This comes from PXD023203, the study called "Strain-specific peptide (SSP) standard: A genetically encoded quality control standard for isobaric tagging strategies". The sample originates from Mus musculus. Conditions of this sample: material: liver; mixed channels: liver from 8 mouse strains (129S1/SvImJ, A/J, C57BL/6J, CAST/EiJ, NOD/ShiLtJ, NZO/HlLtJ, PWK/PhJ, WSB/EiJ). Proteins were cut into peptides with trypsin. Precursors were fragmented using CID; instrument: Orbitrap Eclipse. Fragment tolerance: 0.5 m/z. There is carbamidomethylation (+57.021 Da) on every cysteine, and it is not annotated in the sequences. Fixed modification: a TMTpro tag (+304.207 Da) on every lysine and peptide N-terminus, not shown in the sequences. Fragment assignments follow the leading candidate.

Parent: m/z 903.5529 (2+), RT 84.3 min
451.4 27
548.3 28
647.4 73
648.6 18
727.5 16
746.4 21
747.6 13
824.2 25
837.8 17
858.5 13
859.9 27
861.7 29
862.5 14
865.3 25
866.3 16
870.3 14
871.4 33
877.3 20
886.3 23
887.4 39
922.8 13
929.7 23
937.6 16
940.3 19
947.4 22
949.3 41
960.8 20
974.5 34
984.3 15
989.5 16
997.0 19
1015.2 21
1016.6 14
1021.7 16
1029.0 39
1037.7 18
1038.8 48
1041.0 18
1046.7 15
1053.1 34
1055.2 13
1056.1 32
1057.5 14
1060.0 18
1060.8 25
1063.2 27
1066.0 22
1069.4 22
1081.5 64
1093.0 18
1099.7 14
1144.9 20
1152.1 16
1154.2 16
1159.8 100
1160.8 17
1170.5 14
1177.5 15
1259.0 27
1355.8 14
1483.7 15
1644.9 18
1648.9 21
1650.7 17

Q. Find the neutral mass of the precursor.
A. Using (m/z − 1.00728) × 2, the mass is 1805.091 Da.

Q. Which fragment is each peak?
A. [(451.4, "y1+ +K"), (647.4, "y3+ +PV"), (746.4, "y4+ +V"), (859.9, "y5+ +L"), (1060.0, "y7+ +SL"), (1259.0, "y9+ +AQ"), (548.3, "b2+ +QD"), (1060.8, "b7+"), (1159.8, "b8+ +V"), (1355.8, "b10+ +PV"), (929.7, "b6-H2O+"), (648.6, "y3+ 13C"), (1160.8, "b8+ 13C")]

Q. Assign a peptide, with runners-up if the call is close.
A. QDAQSLLVPVK [good]

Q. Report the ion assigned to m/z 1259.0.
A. m/z 1259.0 is assigned as y9+, that is, the last 9 residues (AQSLLVPVK), charge 1+.

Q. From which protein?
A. Alpha-aminoadipic semialdehyde synthase, mitochondrial (Aass, Q99K67), residues 323 to 333.

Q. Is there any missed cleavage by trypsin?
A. There are none.